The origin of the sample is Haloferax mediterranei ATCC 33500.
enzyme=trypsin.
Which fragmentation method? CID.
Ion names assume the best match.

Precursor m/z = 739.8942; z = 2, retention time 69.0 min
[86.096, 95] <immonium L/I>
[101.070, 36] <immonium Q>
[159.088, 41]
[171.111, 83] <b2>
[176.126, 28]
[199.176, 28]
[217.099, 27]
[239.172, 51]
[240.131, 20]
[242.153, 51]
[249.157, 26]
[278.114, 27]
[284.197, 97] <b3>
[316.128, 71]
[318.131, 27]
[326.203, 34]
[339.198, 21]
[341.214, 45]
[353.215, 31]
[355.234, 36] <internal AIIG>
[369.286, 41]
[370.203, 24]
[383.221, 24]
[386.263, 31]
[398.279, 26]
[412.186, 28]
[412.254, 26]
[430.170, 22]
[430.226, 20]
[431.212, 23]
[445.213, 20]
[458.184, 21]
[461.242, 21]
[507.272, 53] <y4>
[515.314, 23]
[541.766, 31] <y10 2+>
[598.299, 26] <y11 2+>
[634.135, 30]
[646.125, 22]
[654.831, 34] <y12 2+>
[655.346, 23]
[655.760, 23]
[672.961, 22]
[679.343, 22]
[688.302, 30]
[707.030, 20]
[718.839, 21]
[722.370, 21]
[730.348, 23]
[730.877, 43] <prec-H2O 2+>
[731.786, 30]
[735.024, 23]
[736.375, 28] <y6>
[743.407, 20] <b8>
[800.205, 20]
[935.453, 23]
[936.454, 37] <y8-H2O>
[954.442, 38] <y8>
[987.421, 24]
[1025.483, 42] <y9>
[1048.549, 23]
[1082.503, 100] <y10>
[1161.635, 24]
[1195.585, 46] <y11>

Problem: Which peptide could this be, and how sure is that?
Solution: VAIIGASMTQFGQR - 0.99

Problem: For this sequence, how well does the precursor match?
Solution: From the calculated m/z, 739.8928, an error of +1.8 ppm follows.

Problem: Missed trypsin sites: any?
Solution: None were missed.